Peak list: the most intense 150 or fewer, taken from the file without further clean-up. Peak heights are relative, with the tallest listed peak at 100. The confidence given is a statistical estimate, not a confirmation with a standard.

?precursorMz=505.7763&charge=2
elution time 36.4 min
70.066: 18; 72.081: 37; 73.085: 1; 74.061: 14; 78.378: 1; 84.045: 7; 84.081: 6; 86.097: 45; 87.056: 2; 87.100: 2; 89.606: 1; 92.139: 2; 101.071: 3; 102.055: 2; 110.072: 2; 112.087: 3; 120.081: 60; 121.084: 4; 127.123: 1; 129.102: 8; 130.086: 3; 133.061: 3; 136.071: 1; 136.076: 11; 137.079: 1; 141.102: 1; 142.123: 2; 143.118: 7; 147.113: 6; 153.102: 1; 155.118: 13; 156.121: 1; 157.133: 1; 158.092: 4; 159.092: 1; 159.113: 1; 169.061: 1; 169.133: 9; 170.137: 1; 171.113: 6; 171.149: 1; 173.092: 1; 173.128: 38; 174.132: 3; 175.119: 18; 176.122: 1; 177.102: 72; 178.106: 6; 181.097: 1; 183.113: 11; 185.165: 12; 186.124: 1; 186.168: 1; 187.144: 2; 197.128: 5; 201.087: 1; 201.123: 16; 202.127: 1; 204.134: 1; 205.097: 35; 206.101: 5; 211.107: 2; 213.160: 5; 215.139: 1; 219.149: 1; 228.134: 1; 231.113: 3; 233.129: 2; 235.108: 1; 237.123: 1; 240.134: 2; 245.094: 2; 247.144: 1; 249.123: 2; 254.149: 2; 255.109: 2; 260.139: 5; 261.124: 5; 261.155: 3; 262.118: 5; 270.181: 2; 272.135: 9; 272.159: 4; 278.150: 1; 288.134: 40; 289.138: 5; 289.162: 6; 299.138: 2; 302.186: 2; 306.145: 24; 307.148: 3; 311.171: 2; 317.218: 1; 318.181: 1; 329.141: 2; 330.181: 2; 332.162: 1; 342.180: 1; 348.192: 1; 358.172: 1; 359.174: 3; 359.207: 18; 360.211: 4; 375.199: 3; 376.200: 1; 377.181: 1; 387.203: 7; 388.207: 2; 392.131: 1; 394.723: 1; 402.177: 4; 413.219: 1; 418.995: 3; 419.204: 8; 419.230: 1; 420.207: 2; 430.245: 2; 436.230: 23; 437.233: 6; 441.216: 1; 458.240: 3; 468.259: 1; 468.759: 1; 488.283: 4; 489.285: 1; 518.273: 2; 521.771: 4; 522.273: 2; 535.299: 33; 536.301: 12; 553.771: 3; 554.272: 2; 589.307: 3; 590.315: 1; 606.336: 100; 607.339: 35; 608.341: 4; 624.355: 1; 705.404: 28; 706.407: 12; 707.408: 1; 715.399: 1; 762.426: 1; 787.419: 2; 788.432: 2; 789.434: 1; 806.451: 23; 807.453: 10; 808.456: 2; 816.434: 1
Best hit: GFTVAVFNR (confidence 99%)
Molecular formula: C47H71N13O12; Intensity explained: 73%; Bond coverage: 7 of 8; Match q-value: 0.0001; Source protein: 6-phosphogluconate dehydrogenase, decarboxylating (gnd, L7VV64)
Interpreted peaks: 175.12 (y1) | 289.16 (y2) | 436.23 (y3) | 535.30 (y4) | 606.34 (y5) | 705.40 (y6) | 806.45 (y7) | 205.10 (b2) | 306.15 (b3) | 158.09 (y1-17) | 272.14 (y2-17) | 419.20 (y3-17) | 518.27 (y4-17) | 589.31 (y5-17) | 394.72 (y7-18^2+) | 468.26 (y8-18^2+) | 288.13 (b3-18) | 387.20 (b4-18) | 458.24 (b5-18) | 177.10 (a2) | 278.15 (a3) | 143.12 (internal-VA-28) | 171.11 (internal-VA) | 173.13 (internal-TV-28) | 183.11 (internal-TV-18) | 201.12 (internal-TV) | 219.15 (internal-VF-28) | 231.11 (internal-FT-18) | 247.14 (internal-VF) | 249.12 (internal-FT) | 254.15 (internal-TVA-18) | 262.12 (internal-FN) | 270.18 (internal-VAV) | 272.16 (internal-TVA) | 318.18 (internal-AVF) | 330.18 (internal-FTV-18) | 348.19 (internal-FTV) | 419.23 (internal-FTVA) | 72.08 (imm V) | 74.06 (imm T) | 87.06 (imm N) | 112.09 (imm R-17) | 120.08 (imm F) | 73.09 (imm V 13C) | 121.08 (imm F 13C) | 174.13 (internal-TV-28 13C) | 176.12 (y1 13C) | 178.11 (a2 13C) | 202.13 (internal-TV 13C) | 206.10 (b2 13C) | 289.14 (b3-18 13C) | 307.15 (b3 13C) | 388.21 (b4-18 13C) | 420.21 (y3-17 13C) | 437.23 (y3 13C) | 468.76 (y8-18^2+ 13C) | 536.30 (y4 13C) | 590.32 (y5-17 13C) | 607.34 (y5 13C) | 608.34 (y5 13C2) | 706.41 (y6 13C) | 707.41 (y6 13C2) | 807.45 (y7 13C) | 808.46 (y7 13C2)

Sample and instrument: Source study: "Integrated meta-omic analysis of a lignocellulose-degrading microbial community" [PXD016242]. Sample details: organism: SEM1b microbial consortium (Ruminiclostridium thermocellum, Coprothermobacter proteolyticus, Methanothermobacter thermautotrophicus and others); material: cells from culture; medium: spruce cellulose medium; time: 23 h. Cleavage enzyme: trypsin. Peptides were fragmented with HCD and the spectra were recorded on Q Exactive.